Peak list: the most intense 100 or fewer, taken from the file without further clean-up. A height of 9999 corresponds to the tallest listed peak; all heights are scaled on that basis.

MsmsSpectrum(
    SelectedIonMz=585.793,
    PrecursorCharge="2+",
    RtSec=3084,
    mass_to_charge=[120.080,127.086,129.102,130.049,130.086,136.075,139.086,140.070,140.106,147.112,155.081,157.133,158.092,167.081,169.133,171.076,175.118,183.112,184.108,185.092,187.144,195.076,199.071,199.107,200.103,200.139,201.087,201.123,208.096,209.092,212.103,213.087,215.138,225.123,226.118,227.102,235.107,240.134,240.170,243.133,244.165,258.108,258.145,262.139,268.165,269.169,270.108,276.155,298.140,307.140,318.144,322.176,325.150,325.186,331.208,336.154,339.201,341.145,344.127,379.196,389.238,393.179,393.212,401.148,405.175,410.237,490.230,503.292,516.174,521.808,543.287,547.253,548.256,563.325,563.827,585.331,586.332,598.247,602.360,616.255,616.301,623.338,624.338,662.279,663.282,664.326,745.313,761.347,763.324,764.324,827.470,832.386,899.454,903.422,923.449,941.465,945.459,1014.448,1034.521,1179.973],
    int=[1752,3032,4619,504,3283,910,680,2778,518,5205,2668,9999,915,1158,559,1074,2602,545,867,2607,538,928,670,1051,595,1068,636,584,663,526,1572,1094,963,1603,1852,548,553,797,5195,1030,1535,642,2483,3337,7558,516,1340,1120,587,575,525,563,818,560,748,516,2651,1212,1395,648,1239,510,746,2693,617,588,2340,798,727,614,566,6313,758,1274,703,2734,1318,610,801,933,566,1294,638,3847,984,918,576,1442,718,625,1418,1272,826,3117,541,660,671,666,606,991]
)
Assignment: (+26.02)-LQAAVDGPMDK
Estimated probability: 0.90
Modifications: an acetaldehyde adduct on the N-terminus; Monoisotopic mass: 1169.5751 Da; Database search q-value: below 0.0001; Protein's organism: Homo sapiens; Observed mass: 1169.571 Da; Order taken from the database: none
Peak annotations: 147.112 is y1, 262.139 is y2, 393.179 is y3, 490.230 is y4, 547.253 is y5, 662.279 is y6, 761.347 is y7, 832.386 is y8, 903.422 is y9, 140.106 is b1, 268.165 is b2, 339.201 is b3, 410.237 is b4, 129.102 is y1-H2O, 130.086 is y1-NH3, 1014.448 is y10-NH3, 322.176 is b3-NH3, 393.212 is b4-NH3, 664.326 is b7-NH3, 240.170 is a2, 270.108 is int DGP, 344.127 is int PMD, 401.148 is int DGPM, 269.169 is b2 iso1, 548.256 is y5 iso1, 663.282 is y6 iso1

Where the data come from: In terms of species, the sample is from Homo sapiens. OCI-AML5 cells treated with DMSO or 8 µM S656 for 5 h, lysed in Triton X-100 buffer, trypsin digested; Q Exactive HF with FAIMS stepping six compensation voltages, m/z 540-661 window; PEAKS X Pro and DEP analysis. Sample conditions: strain: OCI-AML5; material: cells. The sample was digested using trypsin. MS2 spectra: HCD, acquired on Q Exactive HF.